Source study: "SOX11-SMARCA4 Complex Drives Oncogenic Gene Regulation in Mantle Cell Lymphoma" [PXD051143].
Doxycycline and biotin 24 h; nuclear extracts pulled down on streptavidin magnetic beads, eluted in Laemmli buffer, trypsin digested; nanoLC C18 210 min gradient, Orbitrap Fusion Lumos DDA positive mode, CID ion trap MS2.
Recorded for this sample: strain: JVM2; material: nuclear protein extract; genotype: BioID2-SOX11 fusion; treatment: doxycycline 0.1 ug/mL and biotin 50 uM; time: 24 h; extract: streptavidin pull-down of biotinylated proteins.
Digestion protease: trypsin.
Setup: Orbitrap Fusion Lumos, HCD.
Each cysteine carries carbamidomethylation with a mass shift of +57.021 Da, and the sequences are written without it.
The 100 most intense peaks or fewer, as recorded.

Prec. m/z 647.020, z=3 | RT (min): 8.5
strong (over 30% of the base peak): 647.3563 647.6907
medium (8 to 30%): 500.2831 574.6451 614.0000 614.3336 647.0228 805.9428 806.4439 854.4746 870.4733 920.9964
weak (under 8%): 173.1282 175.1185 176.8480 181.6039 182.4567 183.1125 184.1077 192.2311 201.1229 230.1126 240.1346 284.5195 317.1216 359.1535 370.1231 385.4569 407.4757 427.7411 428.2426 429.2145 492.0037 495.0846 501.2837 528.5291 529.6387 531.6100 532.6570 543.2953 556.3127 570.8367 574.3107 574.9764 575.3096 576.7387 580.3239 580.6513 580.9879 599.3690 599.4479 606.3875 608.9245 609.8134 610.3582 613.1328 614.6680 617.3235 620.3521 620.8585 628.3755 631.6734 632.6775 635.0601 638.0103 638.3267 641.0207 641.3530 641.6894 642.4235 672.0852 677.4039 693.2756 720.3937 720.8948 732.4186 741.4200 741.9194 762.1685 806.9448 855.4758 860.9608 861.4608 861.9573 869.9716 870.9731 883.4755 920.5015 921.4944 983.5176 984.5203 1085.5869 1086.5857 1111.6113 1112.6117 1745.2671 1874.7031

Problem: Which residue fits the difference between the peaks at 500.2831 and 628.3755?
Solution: Delta = 128.0924; match: lysine (K) (residue mass 128.0950).

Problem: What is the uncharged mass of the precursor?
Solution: M = (m/z − 1.00728) × 3 = 1938.038 Da.

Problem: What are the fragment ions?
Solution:
m/z 175.1185: y1 +R
m/z 500.2831: y4 +PID
m/z 628.3755: y5 +K
m/z 854.4746: y7 +PE
m/z 427.7411: y7 2+
m/z 983.5176: y8 +E
m/z 1111.6113: y9 +K
m/z 556.3127: y9 2+
m/z 620.3521: y10 2+ +K
m/z 741.4200: y12 2+ +EI
m/z 805.9428: y13 2+ +E
m/z 869.9716: y14 2+ +Q
m/z 920.5015: y15 2+ +T
m/z 614.0000: y15 3+
m/z 201.1229: b2 +VT
m/z 1085.5869: b9
m/z 543.2953: b9 2+
m/z 720.3937: b12 2+ +PEK
m/z 732.4186: y12-H2O 2+
m/z 860.9608: y14-H2O 2+
m/z 861.4608: y14-NH3 2+
m/z 183.1125: b2-H2O
m/z 173.1282: a2
m/z 641.0207: precursor-H2O 3+
m/z 641.3530: precursor-NH3 3+
m/z 647.0228: precursor 3+
m/z 359.1535: internal TQE
m/z 428.2426: y7 2+ M+1
m/z 501.2837: y4 M+1
m/z 614.3336: y15 3+ M+1
m/z 614.6680: y15 3+ M+2
m/z 641.6894: precursor-NH3 3+ M+1
m/z 720.8948: b12 2+ M+1
m/z 741.9194: y12 2+ M+1
m/z 806.4439: y13 2+ M+1
m/z 806.9448: y13 2+ M+2
m/z 855.4758: y7 M+1
m/z 861.9573: y14-NH3 2+ M+1
m/z 984.5203: y8 M+1
m/z 1086.5857: b9 M+1
m/z 1112.6117: y9 M+1

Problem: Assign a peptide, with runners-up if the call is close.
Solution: VTQEEIKKEPEKPIDR (99%)